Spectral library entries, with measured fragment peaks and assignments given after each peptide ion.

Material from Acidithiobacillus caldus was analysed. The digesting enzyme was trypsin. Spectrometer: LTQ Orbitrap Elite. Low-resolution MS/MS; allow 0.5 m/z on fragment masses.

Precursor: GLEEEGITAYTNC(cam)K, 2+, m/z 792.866
289.11	5	y2-H2O
402.12	4	?
421.19	10	y3
423.12	4	?
467.23	4	?
476.22	10	?
482.18	7	?
483.13	9	?
485.19	4	?
495.22	4	?
500.17	4	?
522.24	24	y4
558.22	12	b5
562.26	5	?
579.25	14	y10++
580.25	12	?
581.31	16	?
589.25	9	?
599.07	7	?
615.26	12	b6
677.89	10	?
683.37	9	?
685.28	32	y5
728.35	33	b7
749.40	33	?
770.88	67	?
771.37	67	?
775.38	39	?
783.35	27	?
783.88	100	p-H2O++
784.39	60	?
784.92	26	?
857.37	47	y7
858.38	14	y7 isotope
896.90	17	?
897.90	24	?
898.38	45	?
898.92	32	?
900.43	24	b9
946.45	18	?
946.98	35	?
947.95	20	?
977.51	32	?
978.55	15	?
981.44	14	?
1027.46	27	y9
1040.91	7	?
1045.50	6	b10-H2O
1063.47	15	b10
1065.46	13	?
1079.46	21	?
1100.97	16	?
1109.98	20	?
1114.53	19	?
1114.98	53	?
1115.50	14	?
1123.92	13	?
1156.50	16	y10
1164.52	12	b11
1285.47	4	y11
1295.71	4	?
1410.68	4	a13
1411.65	13	?
1438.68	3	b13
Est. probability: 0.99

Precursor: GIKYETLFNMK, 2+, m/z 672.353
278.10	3	y2
299.20	5	b3
374.18	5	y3-H2O
375.16	6	y3-NH3
392.18	8	y3
427.23	3	?
428.22	3	?
429.28	5	?
444.27	13	b4-H2O
462.28	21	b4
463.25	5	b4 isotope
481.24	8	?
494.29	13	?
494.81	18	?
495.37	8	?
498.34	8	?
539.29	24	y4
578.82	11	?
587.33	96	y9++
587.82	58	?
591.32	13	b5
592.32	6	b5 isotope
598.33	5	?
651.44	16	?
654.90	27	?
655.41	44	?
659.68	18	?
663.39	32	p-H2O++
663.84	29	?
665.74	48	?
666.06	15	?
718.38	3	?
753.47	30	y6
754.47	12	y6 isotope
757.47	16	?
757.94	39	?
758.44	27	?
758.97	9	?
759.43	8	?
827.00	5	?
830.49	5	?
836.43	14	?
866.43	5	?
872.47	9	?
882.49	49	y7
883.51	15	y7 isotope
924.53	4	a8
925.50	11	?
934.47	4	b8-H2O
935.01	4	?
943.51	4	?
952.62	9	b8
953.51	8	?
966.36	8	?
1027.53	5	y8-H2O
1028.58	5	y8-NH3
1045.52	100	y8
1046.56	41	y8 isotope
1066.62	7	b9
1168.64	3	?
1173.66	7	y9
1174.56	3	y9 isotope
1186.71	4	?
1197.63	8	b10
Est. probability: 0.99

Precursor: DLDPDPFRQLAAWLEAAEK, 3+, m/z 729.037
255.21	4	?
269.13	4	?
276.04	5	y2
309.13	6	?
325.16	4	?
344.19	13	b3
383.14	6	?
385.27	7	?
401.21	5	?
409.21	5	?
418.22	9	y4
423.62	13	?
424.23	6	?
441.25	24	b4
472.36	7	?
481.30	5	?
485.30	12	?
499.45	16	?
501.30	8	?
512.21	7	?
529.26	9	y5-H2O
547.31	27	y5
557.38	43	?
569.35	10	?
571.39	10	?
581.55	15	?
599.35	20	b10++
614.72	31	?
615.44	26	y11++
660.55	30	y6
661.72	51	?
661.98	23	?
669.45	46	?
670.45	36	?
711.33	57	?
712.38	29	?
714.46	42	?
717.06	29	?
719.48	25	?
763.39	33	b13++
763.98	22	?
786.55	6	?
787.97	5	?
820.55	33	?
832.62	9	?
846.54	22	y7
857.06	16	?
863.21	19	?
900.47	32	?
901.07	26	?
917.57	52	y8
920.03	23	b16++
921.56	100	y16++
921.99	62	?
955.58	34	b17++
979.07	88	y17++
979.54	76	?
979.98	20	?
988.56	22	y9
1000.55	46	?
1020.55	27	?
1023.56	22	?
1062.54	8	?
1081.90	16	?
Est. probability: 0.99